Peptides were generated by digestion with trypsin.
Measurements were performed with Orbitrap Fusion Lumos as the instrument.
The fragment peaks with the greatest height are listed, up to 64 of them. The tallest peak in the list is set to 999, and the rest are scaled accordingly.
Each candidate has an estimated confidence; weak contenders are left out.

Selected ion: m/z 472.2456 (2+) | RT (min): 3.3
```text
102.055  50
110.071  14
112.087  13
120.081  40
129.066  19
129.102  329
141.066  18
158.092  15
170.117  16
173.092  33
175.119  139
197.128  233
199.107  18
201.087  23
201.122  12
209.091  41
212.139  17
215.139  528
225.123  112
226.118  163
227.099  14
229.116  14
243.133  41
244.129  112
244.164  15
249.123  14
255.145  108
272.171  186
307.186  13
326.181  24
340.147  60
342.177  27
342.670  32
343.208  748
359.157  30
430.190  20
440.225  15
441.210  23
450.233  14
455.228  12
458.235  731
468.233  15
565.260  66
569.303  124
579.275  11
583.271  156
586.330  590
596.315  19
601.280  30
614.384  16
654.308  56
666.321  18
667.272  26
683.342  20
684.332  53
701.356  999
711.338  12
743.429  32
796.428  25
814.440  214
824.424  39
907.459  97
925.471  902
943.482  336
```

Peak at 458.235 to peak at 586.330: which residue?
The match is lysine (K): gap 128.095, residue mass 128.095.

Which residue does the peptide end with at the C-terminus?
R, that is, arginine.

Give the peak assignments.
[(175.119, "y(1) +R"), (272.171, "y(2) +P"), (343.208, "y(3) +A"), (458.235, "y(4) +D"), (586.330, "y(5) +K"), (701.356, "y(6) +D"), (814.440, "y(7) +L"), (243.133, "b(2) +EL"), (601.280, "b(5) +DKD"), (158.092, "y(1)-NH3"), (255.145, "y(2)-NH3"), (326.181, "y(3)-NH3"), (440.225, "y(4)-H2O"), (441.210, "y(4)-NH3"), (569.303, "y(5)-NH3"), (683.342, "y(6)-H2O"), (684.332, "y(6)-NH3"), (342.177, "y(6)-H2O++"), (342.670, "y(6)-NH3++"), (796.428, "y(7)-H2O"), (225.123, "b(2)-H2O"), (340.147, "b(3)-H2O"), (583.271, "b(5)-H2O"), (654.308, "b(6)-H2O"), (102.055, "a(1)"), (215.139, "a(2)"), (943.482, "parent"), (201.122, "internal LD-CO"), (229.116, "internal LD"), (244.129, "internal DK"), (359.157, "internal DKD"), (430.190, "internal DKDA"), (112.087, "imm. R-NH3")]

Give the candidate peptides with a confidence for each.
#1 ELDKDAPR (prob. 99%)

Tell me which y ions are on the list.
y1, y2, y3, y4, y5, y6 and y7.

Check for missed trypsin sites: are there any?
Yes: after K4 (1 in all).

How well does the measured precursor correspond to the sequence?
Compared with the calculated m/z (472.2458), the error amounts to -0.4 ppm.